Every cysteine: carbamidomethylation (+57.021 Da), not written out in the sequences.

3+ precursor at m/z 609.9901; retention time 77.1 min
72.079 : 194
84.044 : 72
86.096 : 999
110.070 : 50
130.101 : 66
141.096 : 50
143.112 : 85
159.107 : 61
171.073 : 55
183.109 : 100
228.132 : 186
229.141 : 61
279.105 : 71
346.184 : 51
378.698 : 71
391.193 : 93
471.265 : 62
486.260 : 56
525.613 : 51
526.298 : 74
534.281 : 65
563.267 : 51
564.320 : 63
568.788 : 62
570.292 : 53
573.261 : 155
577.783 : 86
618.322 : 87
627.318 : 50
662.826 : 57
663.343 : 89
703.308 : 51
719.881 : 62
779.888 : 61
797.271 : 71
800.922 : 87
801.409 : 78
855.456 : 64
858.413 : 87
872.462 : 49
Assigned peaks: 577.783 is y10^2, 627.318 is y11^2, 662.826 is y12^2, 800.922 is y14^2, 228.132 is b2, 391.193 is b3, 568.788 is y10-H2O^2, 618.322 is y11-H2O^2, 486.260 is b4-H2O, 72.079 is imm V, 84.044 is imm E-H2O, 86.096 is imm L/I, 110.070 is imm H
Possible identities:
  INYIAVGNEVIHWGDK, probability 90%
Modifications: none
Molecular formula: C84H126N22O24
Theoretical neutral mass: 1826.9315 Da
Precursor mass error: +9.3 ppm
Intensity explained: 53%
Bond coverage: 5 of 15
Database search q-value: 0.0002
Neutral mass: 1826.948 Da

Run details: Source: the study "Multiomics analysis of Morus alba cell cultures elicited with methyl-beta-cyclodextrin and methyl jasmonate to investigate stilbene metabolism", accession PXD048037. Source species: Morus alba. Conditions of this sample: material: suspension culture cells; extract: total protein, phenol extraction, tryptic digest; time: 48 h. Proteins were cut into peptides with trypsin. MS/MS on 6550 iFunnel Q-TOF LC/MS, fragmentation by CID.